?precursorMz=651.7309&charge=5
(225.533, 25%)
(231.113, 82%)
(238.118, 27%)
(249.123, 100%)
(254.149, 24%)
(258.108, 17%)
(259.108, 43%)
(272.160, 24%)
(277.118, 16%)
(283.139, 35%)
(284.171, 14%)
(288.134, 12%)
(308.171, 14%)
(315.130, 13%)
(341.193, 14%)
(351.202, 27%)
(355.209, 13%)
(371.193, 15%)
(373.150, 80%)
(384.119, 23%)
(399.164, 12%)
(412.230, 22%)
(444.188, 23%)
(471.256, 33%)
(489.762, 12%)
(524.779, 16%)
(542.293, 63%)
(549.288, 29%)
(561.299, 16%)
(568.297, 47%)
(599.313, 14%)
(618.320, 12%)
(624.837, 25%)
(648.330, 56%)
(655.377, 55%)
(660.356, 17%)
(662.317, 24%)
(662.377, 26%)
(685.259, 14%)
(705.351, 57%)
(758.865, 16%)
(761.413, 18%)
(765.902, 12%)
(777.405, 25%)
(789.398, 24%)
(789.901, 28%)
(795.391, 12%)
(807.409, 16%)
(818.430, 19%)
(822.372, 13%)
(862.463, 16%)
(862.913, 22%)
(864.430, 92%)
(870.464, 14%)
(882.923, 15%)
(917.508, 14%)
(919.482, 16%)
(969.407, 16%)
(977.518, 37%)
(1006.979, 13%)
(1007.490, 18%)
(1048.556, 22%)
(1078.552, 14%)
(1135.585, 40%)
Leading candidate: K(+114.03)VADALTNAVAHVDDM(+15.99)PNALSALSDLHAHK
How sure: 25%
Next best: K(+114.03)VADALTNAVAHVDDMP(+15.99)NALSALSDLHAHK (prob. 10%); another sequence or form (prob. 65%)
Measured neutral mass: 3253.618 Da
Peak identities for the leading candidate:
- y2+, 284.171
- y3+, 355.209
- y7+, 807.409
- y10+, 1078.552
- b5+, 599.313
- b10++, 549.288
- y7-H2O+, 789.398
- b16-NH3++, 882.923
- parent-NH3^5, 648.330

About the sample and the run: Sample: Homo sapiens. The sample: material: Achilles tendon biopsy; clinical group: acute Achilles tendon rupture; method: C18 nanoLC, Q Exactive HF, data-dependent HCD. The peptides result from digestion with trypsin. Tandem mass spectra were obtained by HCD.